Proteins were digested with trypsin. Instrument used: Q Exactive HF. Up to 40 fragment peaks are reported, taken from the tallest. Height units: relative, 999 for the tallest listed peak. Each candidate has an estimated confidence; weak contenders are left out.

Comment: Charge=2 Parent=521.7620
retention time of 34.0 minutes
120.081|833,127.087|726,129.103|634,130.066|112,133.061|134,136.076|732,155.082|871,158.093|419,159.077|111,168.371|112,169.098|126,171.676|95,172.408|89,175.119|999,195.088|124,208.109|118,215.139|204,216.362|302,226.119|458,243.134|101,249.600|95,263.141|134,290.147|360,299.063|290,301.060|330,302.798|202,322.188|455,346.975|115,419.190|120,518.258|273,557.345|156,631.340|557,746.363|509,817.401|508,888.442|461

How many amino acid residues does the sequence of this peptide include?
Its length is 10 residues.

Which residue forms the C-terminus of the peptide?
Residue: arginine (R).

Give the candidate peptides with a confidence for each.
  GPAADLVEDR (prob. 99%)

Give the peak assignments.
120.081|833 unassigned,127.087|726 a2,129.103|634 unassigned,130.066|112 unassigned,133.061|134 unassigned,136.076|732 unassigned,155.082|871 b2,158.093|419 y1-NH3,159.077|111 unassigned,168.371|112 unassigned,169.098|126 internal PA,171.676|95 unassigned,172.408|89 unassigned,175.119|999 y1,195.088|124 unassigned,208.109|118 b3-H2O,215.139|204 unassigned,216.362|302 unassigned,226.119|458 b3,243.134|101 unassigned,249.600|95 unassigned,263.141|134 unassigned,290.147|360 y2,299.063|290 unassigned,301.060|330 unassigned,302.798|202 unassigned,322.188|455 unassigned,346.975|115 unassigned,419.190|120 y3,518.258|273 y4,557.345|156 unassigned,631.340|557 y5,746.363|509 y6,817.401|508 y7,888.442|461 y8

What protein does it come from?
Probable mannosyl-oligosaccharide alpha-1,2-mannosidase 1B (mns1B, Q4WRZ5, Aspergillus fumigatus), residues 132 to 141.

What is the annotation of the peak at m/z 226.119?
The peak at m/z 226.119 is assigned to b3, which represents the first 3 residues (GPA), charge 1+.

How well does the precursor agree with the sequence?
The theoretical m/z is 521.7618, which gives an error of +0.3 ppm.

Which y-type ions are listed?
y1, y2, y3, y4, y5, y6, y7 and y8.